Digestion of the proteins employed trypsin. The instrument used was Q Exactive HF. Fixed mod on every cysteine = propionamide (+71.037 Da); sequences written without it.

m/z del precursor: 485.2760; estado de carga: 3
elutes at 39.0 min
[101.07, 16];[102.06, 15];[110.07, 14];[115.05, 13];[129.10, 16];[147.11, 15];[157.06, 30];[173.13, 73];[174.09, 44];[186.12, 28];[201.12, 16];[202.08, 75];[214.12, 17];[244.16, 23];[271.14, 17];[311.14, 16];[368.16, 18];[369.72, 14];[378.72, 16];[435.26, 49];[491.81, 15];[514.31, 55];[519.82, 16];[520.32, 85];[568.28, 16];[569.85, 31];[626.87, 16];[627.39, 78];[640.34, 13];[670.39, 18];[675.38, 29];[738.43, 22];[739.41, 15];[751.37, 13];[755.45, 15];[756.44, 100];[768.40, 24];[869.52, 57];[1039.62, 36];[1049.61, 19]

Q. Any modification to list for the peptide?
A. Yes. The peptide carries the following: deamidation on Q8.

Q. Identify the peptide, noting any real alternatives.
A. NSNVGLIQ(deam)LNRPK, 99%

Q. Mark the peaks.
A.
- y1, 147.11
- y2, 244.16
- y4, 514.31
- y5, 627.39
- y6, 756.44
- y6^2, 378.72
- y7, 869.52
- y7^2, 435.26
- y8^2, 491.81
- y9, 1039.62
- y9^2, 520.32
- y10^2, 569.85
- y11^2, 626.87
- y12^2, 670.39
- b2, 202.08
- y1-H2O, 129.10
- y6-NH3, 739.41
- a2, 174.09
- internal-NV-CO, 186.12
- internal-NV, 214.12
- internal-NVG, 271.14